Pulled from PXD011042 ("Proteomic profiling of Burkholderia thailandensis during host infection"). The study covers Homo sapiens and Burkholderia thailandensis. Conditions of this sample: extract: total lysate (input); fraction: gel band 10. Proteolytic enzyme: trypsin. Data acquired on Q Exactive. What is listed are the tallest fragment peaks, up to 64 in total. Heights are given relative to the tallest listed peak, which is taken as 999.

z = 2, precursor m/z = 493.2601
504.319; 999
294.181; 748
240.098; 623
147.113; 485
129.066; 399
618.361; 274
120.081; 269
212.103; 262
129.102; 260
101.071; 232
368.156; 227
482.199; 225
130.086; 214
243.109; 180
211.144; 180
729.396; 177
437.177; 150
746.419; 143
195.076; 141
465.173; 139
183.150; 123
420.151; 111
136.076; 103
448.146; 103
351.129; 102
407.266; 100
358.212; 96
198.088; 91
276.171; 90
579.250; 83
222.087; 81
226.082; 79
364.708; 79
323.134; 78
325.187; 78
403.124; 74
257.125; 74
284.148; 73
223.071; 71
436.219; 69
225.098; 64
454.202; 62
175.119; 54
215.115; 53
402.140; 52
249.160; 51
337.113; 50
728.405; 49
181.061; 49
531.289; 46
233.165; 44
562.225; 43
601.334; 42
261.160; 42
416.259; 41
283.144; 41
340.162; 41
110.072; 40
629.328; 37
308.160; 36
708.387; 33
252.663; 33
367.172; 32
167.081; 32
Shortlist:
  (pyro)-QQQNPLFK | 99%
Chemical formula: C45H68N12O13 | Theoretical neutral mass: 984.5029 Da | Share of listed intensity explained: 75% | Bond coverage: 6 of 7 | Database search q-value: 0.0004 | Protein match: Small ribosomal subunit protein bS18 (rpsR, Q2SWJ7) | Species: Burkholderia thailandensis
Peak annotations:
mz,ion
101.07,immonium Q
120.08,immonium F
129.10,y1-H2O+
130.09,y1-NH3+
147.11,y1+
183.15,int PL-CO
211.14,int PL
212.10,a2+
215.12,int QN-CO
222.09,b2-H2O+
223.07,b2-NH3+
233.17,int LF-CO
240.10,b2+
243.11,int QN
252.66,y4++
257.13,int QQ
261.16,int LF
276.17,y2-H2O+
294.18,y2+
325.19,int NPL
340.16,a3+
351.13,b3-NH3+
358.21,int PLF
368.16,b3+
407.27,y3+
454.20,a4+
465.17,b4-NH3+
482.20,b4+
504.32,y4+
562.23,b5-NH3+
579.25,b5+
601.33,y5-NH3+
618.36,y5+
729.40,y6-NH3+
746.42,y6+